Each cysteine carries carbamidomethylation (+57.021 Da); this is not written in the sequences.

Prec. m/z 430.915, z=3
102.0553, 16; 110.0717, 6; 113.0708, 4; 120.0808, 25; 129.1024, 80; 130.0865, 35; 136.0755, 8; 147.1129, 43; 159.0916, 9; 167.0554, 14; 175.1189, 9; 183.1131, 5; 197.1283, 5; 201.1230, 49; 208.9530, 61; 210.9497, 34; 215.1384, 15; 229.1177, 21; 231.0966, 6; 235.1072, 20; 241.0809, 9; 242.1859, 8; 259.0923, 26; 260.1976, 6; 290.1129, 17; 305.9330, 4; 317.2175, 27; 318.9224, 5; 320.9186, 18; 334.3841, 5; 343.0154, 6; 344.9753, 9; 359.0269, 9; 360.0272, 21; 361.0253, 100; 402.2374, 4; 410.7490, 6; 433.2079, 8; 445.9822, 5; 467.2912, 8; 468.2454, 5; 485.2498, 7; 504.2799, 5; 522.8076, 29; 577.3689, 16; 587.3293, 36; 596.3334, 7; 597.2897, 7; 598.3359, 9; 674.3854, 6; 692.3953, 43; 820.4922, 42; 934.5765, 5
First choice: VEEIKDFLGLK (confident, 99%)
Modifications: none
Explained intensity: 57%
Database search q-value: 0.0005
Source protein: S-adenosylmethionine synthase (metK, B9L8D3)
Position in protein: 372-382
Neutral mass: 1289.723 Da
Stretches of unproven order: F7-L8
What each peak is: 102.06 -> imm E, 120.08 -> imm F, 129.10 -> y1-H2O, 130.09 -> y1-NH3, 147.11 -> y1, 201.12 -> a2, 229.12 -> b2, 231.10 -> int. EE-CO, 241.08 -> int. EE-H2O, 242.19 -> y2-H2O, 259.09 -> int. EE, 260.20 -> y2, 317.22 -> y3, 402.24 -> y7-NH3++, 410.75 -> y7++, 433.21 -> int. DFLG, 467.29 -> y8++, 504.28 -> int. IKDF, 522.81 -> y9-H2O++, 577.37 -> y5, 587.33 -> y10-H2O++, 596.33 -> y10++, 674.39 -> y6-H2O, 692.40 -> y6, 820.49 -> y7

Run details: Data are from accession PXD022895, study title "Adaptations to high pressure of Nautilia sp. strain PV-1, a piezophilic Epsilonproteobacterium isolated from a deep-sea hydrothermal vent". This sample is of Nautilia sp. PV-1 origin. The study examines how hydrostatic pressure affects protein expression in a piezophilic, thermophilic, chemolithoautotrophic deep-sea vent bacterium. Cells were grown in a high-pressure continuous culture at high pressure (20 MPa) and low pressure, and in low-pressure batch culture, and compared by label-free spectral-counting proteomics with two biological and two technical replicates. Cells lysed in Laemmli buffer with sonication and urea, SDS-PAGE gel bands trypsin-digested, peptides desalted on a precolumn and separated on a 75 µm nano column; label-free spectral counting on Q Exactive HF with nanoelectrospray. Protein digestion was performed with trypsin. The measurements were made on Q Exactive HF.